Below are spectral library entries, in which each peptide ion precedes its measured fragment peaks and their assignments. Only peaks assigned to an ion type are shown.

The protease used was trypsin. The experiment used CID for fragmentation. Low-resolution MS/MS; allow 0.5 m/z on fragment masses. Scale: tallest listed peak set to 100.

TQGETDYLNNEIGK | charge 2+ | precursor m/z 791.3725
230.09 7 b2
317.26 4 y3
416.25 7 b4
428.13 4 y4-H2O
446.28 13 y4
517.10 6 b5
560.33 12 y5
614.15 10 b6-H2O
632.22 16 b6
674.45 29 y6
676.88 6 y12^2+
741.11 57 y13^2+
769.33 5 y7-H2O
770.41 6 y7-NH3
777.32 8 b7-H2O
782.21 100 p-H2O^2+
787.44 10 y7
890.21 6 b8-H2O
908.31 15 b8
950.43 26 y8
1065.35 21 y9
1066.40 4 y9 iso1
1136.31 10 b10
1166.47 49 y10
1167.37 6 y10 iso1
1265.33 14 b11
1266.40 3 b11 iso1
1295.66 4 y11
1334.60 3 y12-H2O
1352.52 91 y12
1353.55 15 y12 iso1
1361.39 19 b12-NH3
1378.31 30 b12
1379.33 12 b12 iso1
1435.64 8 b13
Confidence: firm, 99%

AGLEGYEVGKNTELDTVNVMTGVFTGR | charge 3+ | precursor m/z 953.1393
480.29 35 y4
579.41 12 y5
618.53 7 y6-H2O
636.42 36 y6
637.41 12 y6 iso1
737.48 38 y7
789.04 9 b15^2+
819.38 10 b8
839.64 34 b16^2+
868.49 50 y8
869.42 19 y8 iso1
880.10 45 b17-H2O^2+
967.55 15 y9
986.53 15 b10-H2O or b19-H2O^2+
995.68 87 b19^2+
1063.57 18 y10-H2O
1081.56 60 y10
1082.68 24 y10 iso1
1111.72 55 b21^2+
1140.35 26 b22^2+
1180.84 38 y11 or b23-H2O^2+
1189.91 100 b23^2+
1263.45 66 b24^2+
1313.89 60 b25^2+
Confidence: firm, 99%

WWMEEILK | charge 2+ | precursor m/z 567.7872
260.12 6 y2
345.14 14 a2
356.13 12 y3-NH3 or b2-NH3
373.10 34 b2 or y3
502.27 6 y4
503.43 2 y4 iso1
504.29 5 b3
631.39 19 y5
632.39 5 y5 iso1
745.43 6 y6-NH3
762.41 100 y6
763.43 23 y6 iso1
948.52 12 y7
949.50 6 y7 iso1
988.54 21 b7
989.50 8 b7 iso1
Confidence: firm, 99%